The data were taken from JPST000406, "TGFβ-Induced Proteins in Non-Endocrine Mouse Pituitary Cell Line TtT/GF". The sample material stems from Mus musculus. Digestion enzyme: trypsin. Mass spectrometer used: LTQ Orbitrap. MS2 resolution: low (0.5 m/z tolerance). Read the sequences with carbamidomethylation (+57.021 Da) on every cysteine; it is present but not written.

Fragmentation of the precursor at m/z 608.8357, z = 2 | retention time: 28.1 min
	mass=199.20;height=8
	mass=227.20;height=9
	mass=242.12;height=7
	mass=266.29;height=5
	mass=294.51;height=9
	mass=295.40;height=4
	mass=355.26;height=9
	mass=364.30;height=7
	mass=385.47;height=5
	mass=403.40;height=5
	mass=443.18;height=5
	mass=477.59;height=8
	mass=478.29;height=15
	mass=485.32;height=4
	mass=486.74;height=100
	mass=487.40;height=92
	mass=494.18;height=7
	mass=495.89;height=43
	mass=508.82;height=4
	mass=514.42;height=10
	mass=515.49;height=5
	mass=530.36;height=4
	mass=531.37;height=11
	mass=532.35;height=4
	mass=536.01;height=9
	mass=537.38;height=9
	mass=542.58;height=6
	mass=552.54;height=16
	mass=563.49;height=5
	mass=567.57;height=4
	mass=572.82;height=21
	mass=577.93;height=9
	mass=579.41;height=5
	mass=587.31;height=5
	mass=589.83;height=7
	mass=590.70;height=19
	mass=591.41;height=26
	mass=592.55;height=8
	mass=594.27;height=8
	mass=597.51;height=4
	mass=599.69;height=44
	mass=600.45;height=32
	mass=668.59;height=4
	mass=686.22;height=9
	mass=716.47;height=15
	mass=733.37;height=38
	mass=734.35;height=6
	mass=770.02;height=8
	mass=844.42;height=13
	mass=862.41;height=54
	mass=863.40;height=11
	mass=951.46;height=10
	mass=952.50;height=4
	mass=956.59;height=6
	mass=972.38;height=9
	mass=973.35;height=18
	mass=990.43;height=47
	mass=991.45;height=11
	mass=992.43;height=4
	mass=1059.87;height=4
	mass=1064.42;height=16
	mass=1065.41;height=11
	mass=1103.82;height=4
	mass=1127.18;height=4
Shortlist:
  LIQESDQHLK(+6): firm
Modified residues: a heavy SILAC label on K10 | Elemental formula: C46[13C]6H87N15O18 | Theoretical neutral mass: 1215.6555 Da | Intensity explained: 54% | Bonds covered: 8 of 9 | Species: Mus musculus | Order not fixed by the main ion series: S5-D6
Ions assigned: {"266.29": "y(2)", "403.40": "y(3)", "531.37": "y(4)", "733.37": "y(6)", "862.41": "y(7)", "990.43": "y(8)", "495.89": "y(8)(2+)", "552.54": "y(9)(2+)", "227.20": "b(2)", "355.26": "b(3)", "686.22": "b(6)", "951.46": "b(8)", "1064.42": "b(9)", "844.42": "y(7)-H2O", "972.38": "y(8)-H2O", "486.74": "y(8)-H2O(2+)", "199.20": "a(2)", "599.69": "precursor-H2O(2+)", "532.35": "y(4)+i", "734.35": "y(6)+i", "863.40": "y(7)+i", "952.50": "b(8)+i", "991.45": "y(8)+i", "1065.41": "b(9)+i"}